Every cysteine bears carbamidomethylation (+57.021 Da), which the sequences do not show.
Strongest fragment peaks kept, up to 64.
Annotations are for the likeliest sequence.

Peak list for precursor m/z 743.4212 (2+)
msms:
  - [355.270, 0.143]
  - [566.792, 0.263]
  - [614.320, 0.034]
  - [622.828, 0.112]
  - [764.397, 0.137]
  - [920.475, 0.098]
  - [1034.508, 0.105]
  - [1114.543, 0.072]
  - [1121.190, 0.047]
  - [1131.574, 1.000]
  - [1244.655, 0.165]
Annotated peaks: b3 at 355.270, y12-NH3 2+ at 614.320, y12 2+ at 622.828, y7 at 764.397, y9 at 920.475, y10 at 1034.508, y11-NH3 at 1114.543, y11 at 1131.574, y12 at 1244.655
Interpretation: LKLPNGVTTSAQTR - 90%
Modifications: none
Chemical formula: C63H112N20O21
Precursor mass error: -2.2 ppm
Explained intensity: 86%
Bonds covered: 5 of 13
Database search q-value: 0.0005
Observed mass: 1484.828 Da
Residues whose order the peaks leave open: L1-K2, G6-V7, T8-R14

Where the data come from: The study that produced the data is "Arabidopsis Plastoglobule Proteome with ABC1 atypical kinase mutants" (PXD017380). The biological source of the sample is Arabidopsis thaliana. Sample details: strain: Col-0; time: 2.5 weeks growth; medium: soil, 16 hour photoperiod. Enzyme: trypsin. The mass spectrometer used for acquisition was Q Exactive.